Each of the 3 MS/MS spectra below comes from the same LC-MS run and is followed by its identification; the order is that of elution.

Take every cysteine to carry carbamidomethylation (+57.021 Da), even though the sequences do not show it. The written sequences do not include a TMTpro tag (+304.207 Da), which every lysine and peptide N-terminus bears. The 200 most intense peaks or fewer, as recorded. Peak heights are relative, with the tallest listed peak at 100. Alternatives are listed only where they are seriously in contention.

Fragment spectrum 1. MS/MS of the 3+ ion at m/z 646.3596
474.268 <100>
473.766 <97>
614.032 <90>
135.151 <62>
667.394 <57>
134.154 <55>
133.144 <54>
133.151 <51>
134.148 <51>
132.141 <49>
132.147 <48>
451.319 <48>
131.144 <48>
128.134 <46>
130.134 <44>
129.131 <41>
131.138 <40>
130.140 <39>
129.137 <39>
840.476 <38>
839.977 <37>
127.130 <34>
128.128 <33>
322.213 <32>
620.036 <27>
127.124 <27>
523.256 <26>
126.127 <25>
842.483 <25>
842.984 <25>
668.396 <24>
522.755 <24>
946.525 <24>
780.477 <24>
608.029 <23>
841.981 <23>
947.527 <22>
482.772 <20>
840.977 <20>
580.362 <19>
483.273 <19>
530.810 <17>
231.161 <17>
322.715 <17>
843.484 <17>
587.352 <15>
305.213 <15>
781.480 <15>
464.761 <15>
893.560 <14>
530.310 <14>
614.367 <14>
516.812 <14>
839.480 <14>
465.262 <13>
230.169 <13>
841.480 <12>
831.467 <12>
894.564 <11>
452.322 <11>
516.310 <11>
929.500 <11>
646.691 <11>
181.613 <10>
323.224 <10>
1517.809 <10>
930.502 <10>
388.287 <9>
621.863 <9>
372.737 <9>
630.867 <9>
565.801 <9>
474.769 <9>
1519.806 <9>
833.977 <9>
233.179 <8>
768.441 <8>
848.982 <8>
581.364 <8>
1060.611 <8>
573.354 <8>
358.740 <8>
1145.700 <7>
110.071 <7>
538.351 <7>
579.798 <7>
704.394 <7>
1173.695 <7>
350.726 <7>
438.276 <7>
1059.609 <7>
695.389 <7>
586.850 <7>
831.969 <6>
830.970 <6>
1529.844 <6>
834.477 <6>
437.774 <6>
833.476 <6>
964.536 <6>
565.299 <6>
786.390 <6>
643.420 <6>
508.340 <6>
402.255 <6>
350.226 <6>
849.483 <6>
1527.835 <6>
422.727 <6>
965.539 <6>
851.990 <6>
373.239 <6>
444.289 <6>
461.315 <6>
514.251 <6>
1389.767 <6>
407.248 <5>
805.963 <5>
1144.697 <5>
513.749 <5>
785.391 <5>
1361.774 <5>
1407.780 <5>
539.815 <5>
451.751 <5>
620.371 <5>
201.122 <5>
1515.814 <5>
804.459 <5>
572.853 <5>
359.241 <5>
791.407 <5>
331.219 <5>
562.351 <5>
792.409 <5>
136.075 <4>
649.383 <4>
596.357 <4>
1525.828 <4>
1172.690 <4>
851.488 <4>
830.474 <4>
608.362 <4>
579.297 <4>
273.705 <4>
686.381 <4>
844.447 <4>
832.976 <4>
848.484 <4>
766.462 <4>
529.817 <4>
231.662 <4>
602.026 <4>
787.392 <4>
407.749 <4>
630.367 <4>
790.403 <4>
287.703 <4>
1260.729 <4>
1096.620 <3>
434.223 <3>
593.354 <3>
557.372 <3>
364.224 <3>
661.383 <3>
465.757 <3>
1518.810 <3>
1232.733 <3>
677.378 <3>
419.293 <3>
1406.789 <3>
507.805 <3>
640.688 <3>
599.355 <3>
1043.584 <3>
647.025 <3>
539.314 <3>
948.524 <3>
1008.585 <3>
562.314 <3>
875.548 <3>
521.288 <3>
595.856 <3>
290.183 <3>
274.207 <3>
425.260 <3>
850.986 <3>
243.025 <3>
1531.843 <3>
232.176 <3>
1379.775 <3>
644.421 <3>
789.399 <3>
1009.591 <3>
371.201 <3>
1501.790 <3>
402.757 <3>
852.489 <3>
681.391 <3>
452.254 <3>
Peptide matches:
* RIS[Phospho]TSDILSEK - 0.90
* RIST[Phospho]SDILSEK - 0.10
Fragment ions for the first candidate:
ion	m/z
y1	451.32
y2	580.36
y3	667.39
y4	780.48
y5	893.56
y6	1008.59
b1	461.32
b1^2	231.16
b2^2	287.70
b3^2	371.20
b6^2	522.76
b7^2	579.30
y2-H2O	562.35
y3-H2O	649.38
y5-H2O	875.55
y5-H2O^2	438.28
b2-NH3	557.37
b3-H3PO4	643.42
b3-H3PO4^2	322.21
b4-H3PO4^2	372.74
b6-H3PO4	946.53
b6-H3PO4^2	473.77
b6-H2O^2	513.75
b7-H3PO4	1059.61
b7-H3PO4^2	530.31
b8-H3PO4	1172.69
b8-H3PO4^2	586.85
b9-H3PO4^2	630.37
prec-NH3^3	640.69
tag ion	305.21
reporter	126.13
reporter	127.12
reporter	127.13
reporter	128.13
reporter	128.13
reporter	129.13
reporter	129.14
reporter	130.13
reporter	130.14
reporter	131.14
reporter	131.14
reporter	132.14
reporter	132.15
reporter	133.14
reporter	133.15
reporter	134.15
reporter	134.15
reporter	135.15
b1^2 13C	231.66
b3-H3PO4^2 13C	322.72
b4-H3PO4^2 13C	373.24
y1 13C	452.32
b6-H3PO4^2 13C	474.27
b6-H3PO4^2 13C2	474.77
b6-H2O^2 13C	514.25
b6^2 13C	523.26
b7-H3PO4^2 13C	530.81
y2 13C	581.36
b3-H3PO4 13C	644.42
y3 13C	668.40
y4 13C	781.48
y5 13C	894.56
b6-H3PO4 13C	947.53
b6-H3PO4 13C2	948.52
y6 13C	1009.59
b7-H3PO4 13C	1060.61

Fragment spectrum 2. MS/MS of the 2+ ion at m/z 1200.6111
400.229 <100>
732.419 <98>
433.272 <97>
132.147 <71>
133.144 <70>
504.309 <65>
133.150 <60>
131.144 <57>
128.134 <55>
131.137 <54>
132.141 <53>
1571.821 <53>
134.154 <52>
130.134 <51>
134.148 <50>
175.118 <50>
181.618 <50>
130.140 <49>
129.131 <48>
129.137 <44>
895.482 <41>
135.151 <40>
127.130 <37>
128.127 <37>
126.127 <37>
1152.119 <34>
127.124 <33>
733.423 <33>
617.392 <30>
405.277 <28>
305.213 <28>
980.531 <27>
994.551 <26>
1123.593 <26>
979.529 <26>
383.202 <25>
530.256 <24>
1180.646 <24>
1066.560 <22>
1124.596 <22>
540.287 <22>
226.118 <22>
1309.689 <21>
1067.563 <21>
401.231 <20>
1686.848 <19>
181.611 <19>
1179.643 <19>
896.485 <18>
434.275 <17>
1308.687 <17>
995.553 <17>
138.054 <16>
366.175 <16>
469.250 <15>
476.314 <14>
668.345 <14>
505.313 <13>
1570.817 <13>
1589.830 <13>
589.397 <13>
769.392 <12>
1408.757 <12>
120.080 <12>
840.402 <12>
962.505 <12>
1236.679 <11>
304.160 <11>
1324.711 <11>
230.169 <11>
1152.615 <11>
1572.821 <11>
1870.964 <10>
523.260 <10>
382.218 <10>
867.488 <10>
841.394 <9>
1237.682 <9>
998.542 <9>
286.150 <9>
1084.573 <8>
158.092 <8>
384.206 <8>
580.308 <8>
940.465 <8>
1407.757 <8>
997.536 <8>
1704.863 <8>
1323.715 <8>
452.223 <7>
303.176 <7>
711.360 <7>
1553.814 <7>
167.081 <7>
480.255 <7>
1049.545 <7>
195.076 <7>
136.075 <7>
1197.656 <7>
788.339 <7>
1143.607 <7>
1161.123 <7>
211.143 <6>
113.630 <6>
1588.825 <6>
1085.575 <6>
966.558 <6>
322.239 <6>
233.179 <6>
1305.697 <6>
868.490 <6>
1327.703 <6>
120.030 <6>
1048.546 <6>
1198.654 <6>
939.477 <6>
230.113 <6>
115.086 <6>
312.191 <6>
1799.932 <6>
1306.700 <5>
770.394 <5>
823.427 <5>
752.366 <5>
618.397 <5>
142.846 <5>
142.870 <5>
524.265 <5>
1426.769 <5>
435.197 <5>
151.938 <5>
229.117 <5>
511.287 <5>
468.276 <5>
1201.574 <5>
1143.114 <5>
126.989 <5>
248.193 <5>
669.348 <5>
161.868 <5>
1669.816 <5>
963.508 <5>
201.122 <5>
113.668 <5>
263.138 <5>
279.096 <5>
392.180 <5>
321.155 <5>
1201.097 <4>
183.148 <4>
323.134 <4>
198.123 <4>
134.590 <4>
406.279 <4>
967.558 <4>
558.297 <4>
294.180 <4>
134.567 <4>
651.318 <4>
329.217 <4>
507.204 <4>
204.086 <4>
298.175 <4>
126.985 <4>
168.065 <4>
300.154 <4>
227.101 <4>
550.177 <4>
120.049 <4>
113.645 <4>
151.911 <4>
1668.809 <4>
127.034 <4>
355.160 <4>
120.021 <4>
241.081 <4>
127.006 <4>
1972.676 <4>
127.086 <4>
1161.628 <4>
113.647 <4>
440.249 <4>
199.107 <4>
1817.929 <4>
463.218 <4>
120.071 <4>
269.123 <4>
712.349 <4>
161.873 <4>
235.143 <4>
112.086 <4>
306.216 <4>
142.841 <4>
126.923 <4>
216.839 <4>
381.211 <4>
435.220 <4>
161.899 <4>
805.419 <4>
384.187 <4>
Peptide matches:
* QALDYVELSPLTQAS[Phospho]PQR - 0.99
Fragment ions:
ion	m/z
y1	175.12
y2	303.18
y3	400.23
y14	1668.81
b1	433.27
b2	504.31
b3	617.39
b4	732.42
b5	895.48
b6	994.55
b7	1123.59
b8	1236.68
b9	1323.72
y1-NH3	158.09
y2-NH3	286.15
y3-H2O	382.22
y3-NH3	383.20
y4-H3PO4	469.25
y5-H3PO4	540.29
y6-H3PO4	668.35
y7-H3PO4	769.39
y9-H3PO4	979.53
y9-H2O^2	530.26
y10-H3PO4	1066.56
y11-H3PO4	1179.64
y12-H3PO4	1308.69
y13-H3PO4	1407.76
y14-H3PO4	1570.82
b9-H2O	1305.70
a1	405.28
a2	476.31
a3	589.40
a5	867.49
a6	966.56
internal PL-CO	183.15
internal PQ-CO	198.12
internal LS	201.12
internal PL	211.14
internal PQ	226.12
internal LD	229.12
internal TQ	230.11
internal YV-CO	235.14
internal YV	263.14
internal DY	279.10
internal PLT-H2O	294.18
internal LSP	298.18
internal ALD	300.15
internal PLT	312.19
internal LDY	392.18
internal PLTQ	440.25
internal ALDY	463.22
internal DYVE	507.20
internal PLTQA	511.29
imm. R-NH3	112.09
imm. Y	136.08
tag ion	305.21
reporter	126.13
reporter	127.12
reporter	127.13
reporter	128.13
reporter	128.13
reporter	129.13
reporter	129.14
reporter	130.13
reporter	130.14
reporter	131.14
reporter	131.14
reporter	132.14
reporter	132.15
reporter	133.14
reporter	133.15
reporter	134.15
reporter	134.15
reporter	135.15
tag ion 13C	306.22
y3-NH3 13C	384.21
y3 13C	401.23
a1 13C	406.28
b1 13C	434.28
b2 13C	505.31
b3 13C	618.40
y6-H3PO4 13C	669.35
b4 13C	733.42
y7-H3PO4 13C	770.39
a5 13C	868.49
b5 13C	896.49
a6 13C	967.56
y9-H3PO4 13C	980.53
b6 13C	995.55
y10-H3PO4 13C	1067.56
b7 13C	1124.60
y11-H3PO4 13C	1180.65
b8 13C	1237.68
b9-H2O 13C	1306.70
y12-H3PO4 13C	1309.69
b9 13C	1324.71
y13-H3PO4 13C	1408.76
y14 13C	1669.82

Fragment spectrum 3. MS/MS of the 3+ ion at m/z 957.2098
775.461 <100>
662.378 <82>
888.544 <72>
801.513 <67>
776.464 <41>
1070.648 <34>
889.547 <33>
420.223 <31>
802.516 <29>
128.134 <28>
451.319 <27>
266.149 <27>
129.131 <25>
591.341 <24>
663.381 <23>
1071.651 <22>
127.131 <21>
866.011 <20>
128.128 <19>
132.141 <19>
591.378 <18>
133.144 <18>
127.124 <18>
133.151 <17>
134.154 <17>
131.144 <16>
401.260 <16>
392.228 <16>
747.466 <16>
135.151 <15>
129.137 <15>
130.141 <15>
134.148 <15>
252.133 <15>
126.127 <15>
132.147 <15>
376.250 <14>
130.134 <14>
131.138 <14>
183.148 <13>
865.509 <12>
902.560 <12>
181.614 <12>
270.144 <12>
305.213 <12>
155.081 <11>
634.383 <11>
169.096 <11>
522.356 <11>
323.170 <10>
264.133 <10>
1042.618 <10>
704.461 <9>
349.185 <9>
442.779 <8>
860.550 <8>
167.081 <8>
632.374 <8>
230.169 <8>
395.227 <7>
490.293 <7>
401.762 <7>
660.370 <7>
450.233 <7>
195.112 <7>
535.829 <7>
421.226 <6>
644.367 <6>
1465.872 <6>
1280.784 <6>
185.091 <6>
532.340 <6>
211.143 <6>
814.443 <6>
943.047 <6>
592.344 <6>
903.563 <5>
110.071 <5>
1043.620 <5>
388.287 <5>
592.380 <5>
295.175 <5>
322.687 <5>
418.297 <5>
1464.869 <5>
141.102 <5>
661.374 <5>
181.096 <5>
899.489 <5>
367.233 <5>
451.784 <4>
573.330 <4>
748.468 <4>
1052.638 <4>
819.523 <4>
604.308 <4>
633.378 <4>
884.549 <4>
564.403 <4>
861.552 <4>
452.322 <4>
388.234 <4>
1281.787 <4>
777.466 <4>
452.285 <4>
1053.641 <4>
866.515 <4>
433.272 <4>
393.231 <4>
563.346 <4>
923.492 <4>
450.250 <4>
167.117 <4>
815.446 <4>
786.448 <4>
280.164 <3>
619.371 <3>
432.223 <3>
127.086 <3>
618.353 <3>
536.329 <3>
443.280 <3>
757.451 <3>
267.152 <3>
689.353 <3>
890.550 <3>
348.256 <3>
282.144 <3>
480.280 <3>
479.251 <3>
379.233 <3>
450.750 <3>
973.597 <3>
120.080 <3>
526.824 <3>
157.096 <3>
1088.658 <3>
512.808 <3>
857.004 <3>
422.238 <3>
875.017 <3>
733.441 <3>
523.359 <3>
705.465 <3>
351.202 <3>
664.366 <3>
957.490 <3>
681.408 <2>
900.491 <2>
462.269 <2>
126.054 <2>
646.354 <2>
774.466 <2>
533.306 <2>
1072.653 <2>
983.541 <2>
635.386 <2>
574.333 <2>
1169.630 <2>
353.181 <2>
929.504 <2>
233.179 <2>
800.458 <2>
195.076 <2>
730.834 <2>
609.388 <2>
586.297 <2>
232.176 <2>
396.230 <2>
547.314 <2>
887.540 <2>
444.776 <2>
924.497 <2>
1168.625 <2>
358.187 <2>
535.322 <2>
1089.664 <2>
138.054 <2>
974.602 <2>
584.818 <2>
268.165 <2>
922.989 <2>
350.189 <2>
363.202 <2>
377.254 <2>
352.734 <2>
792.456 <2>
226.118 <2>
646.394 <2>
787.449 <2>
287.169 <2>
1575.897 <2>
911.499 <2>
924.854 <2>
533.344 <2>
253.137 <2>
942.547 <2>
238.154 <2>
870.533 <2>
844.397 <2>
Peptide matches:
* AGGTALLPGPPAPSPLPATPLS[Phospho]AK - 0.99
Fragment ions:
ion	m/z
y1	451.32
y2	522.36
y3	689.35
y5	899.49
y5^2	450.25
y8	1168.63
y8^2	584.82
b1	376.25
b2	433.27
b3	490.29
b4	591.34
b5	662.38
b6	775.46
b7	888.54
b9	1042.62
y3-H3PO4	591.38
y4-H3PO4	704.46
y4-H3PO4^2	352.73
y5-H3PO4	801.51
y5-H3PO4^2	401.26
y6-H3PO4	902.56
y6-H3PO4^2	451.78
y7-H3PO4	973.60
y8-H3PO4	1070.65
y8-H3PO4^2	535.83
y10-H3PO4	1280.78
y12-H3PO4	1464.87
y15-H3PO4^2	865.51
y17-H3PO4^2	942.55
b4-H2O	573.33
b5-H2O	644.37
b6-H2O	757.45
b7-H2O	870.53
a1	348.26
a4	563.35
a5	634.38
a6	747.47
a7	860.55
internal PG-CO	127.09
internal PA-CO	141.10
internal PG	155.08
internal PS-CO	157.10
internal PS-H2O	167.08
internal PP-CO	167.12
internal PA	169.10
internal LP-CO	183.15
internal PS	185.09
internal PP	195.11
internal LP	211.14
internal PGP	252.13
internal PSP-H2O	264.13
internal PPA	266.15
internal LPG	268.17
internal PAT	270.14
internal PSP	282.14
internal GPPA	323.17
internal PGPP	349.19
internal PAPS	353.18
internal PPAP	363.20
internal PLPA	379.23
internal PSPL	395.23
internal PGPPA	420.22
internal PPAPS	450.23
internal PLPAT	480.28
tag ion	305.21
reporter	126.13
reporter	127.12
reporter	127.13
reporter	128.13
reporter	128.13
reporter	129.13
reporter	129.14
reporter	130.13
reporter	130.14
reporter	131.14
reporter	131.14
reporter	132.14
reporter	132.15
reporter	133.14
reporter	133.15
reporter	134.15
reporter	134.15
reporter	135.15
internal PGP 13C	253.14
internal PPA 13C	267.15
internal PGPP 13C	350.19
b1 13C	377.25
internal PSPL 13C	396.23
y5-H3PO4^2 13C	401.76
internal PGPPA 13C	421.23
y5^2 13C	450.75
y6-H3PO4^2 13C	452.29
y1 13C	452.32
y2 13C	523.36
y8-H3PO4^2 13C	536.33
b4-H2O 13C	574.33
b4 13C	592.34
y3-H3PO4 13C	592.38
a5 13C	635.39
b5 13C	663.38
y4-H3PO4 13C	705.47
a6 13C	748.47
b6 13C	776.46
b6 13C2	777.47
y5-H3PO4 13C	802.52
a7 13C	861.55
y15-H3PO4^2 13C	866.01
y15-H3PO4^2 13C2	866.52
b7 13C	889.55
b7 13C2	890.55
y5 13C	900.49
y6-H3PO4 13C	903.56
y7-H3PO4 13C	974.60
b9 13C	1043.62
y8-H3PO4 13C	1071.65
y8-H3PO4 13C2	1072.65
y8 13C	1169.63
y10-H3PO4 13C	1281.79
y12-H3PO4 13C	1465.87

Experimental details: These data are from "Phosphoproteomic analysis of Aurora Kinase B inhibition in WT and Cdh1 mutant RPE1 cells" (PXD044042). Taxon: Homo sapiens. Peptides were generated by digestion with trypsin. Measured on Orbitrap Eclipse (HCD).